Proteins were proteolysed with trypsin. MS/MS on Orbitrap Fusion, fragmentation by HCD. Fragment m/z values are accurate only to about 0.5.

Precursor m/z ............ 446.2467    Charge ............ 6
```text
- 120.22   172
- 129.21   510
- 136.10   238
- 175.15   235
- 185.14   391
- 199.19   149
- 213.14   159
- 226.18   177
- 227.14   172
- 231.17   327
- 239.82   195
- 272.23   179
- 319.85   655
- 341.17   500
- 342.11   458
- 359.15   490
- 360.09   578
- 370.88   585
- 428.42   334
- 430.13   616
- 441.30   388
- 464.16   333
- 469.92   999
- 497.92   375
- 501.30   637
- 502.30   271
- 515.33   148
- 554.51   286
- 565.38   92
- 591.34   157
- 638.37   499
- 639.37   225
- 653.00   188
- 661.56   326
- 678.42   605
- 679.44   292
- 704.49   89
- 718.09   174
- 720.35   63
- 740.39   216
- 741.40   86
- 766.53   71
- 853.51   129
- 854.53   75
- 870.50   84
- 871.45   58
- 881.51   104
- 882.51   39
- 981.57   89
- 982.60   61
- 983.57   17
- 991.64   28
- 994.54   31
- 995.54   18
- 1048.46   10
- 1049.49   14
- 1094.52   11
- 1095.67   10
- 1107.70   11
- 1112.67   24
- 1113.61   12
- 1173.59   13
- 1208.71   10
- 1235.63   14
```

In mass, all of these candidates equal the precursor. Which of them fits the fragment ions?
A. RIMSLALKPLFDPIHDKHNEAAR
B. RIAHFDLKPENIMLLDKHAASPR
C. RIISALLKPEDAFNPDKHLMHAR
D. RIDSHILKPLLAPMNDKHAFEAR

Pick B, RIAHFDLKPENIMLLDKHAASPR. Tally of matched b and y ions: 5 for A, 26 for B, 4 for C and 7 for D.

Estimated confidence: 0.99
Peaks accounted for: 175.15 y1; 272.23 y2; 359.15 y3; 430.13 y4; 501.30 y5; 638.37 y6; 319.85 y6++; 766.53 y7; 881.51 y8; 994.54 y9; 497.92 y9++; 1107.70 y10; 136.10 b2++; 341.17 b3; 239.82 b4++; 740.39 b6; 370.88 b6++; 853.51 b7; 981.57 b8; 661.56 b11++; 718.09 b12++; 129.21 a1; 441.30 y8++ or b11+++; 554.51 y10++ or b14-H2O+++; 120.22 immonium F; 502.30 y5 isotope; 639.37 y6 isotope; 741.40 b6 isotope; 854.53 b7 isotope; 882.51 y8 isotope; 982.60 b8 isotope; 995.54 y9 isotope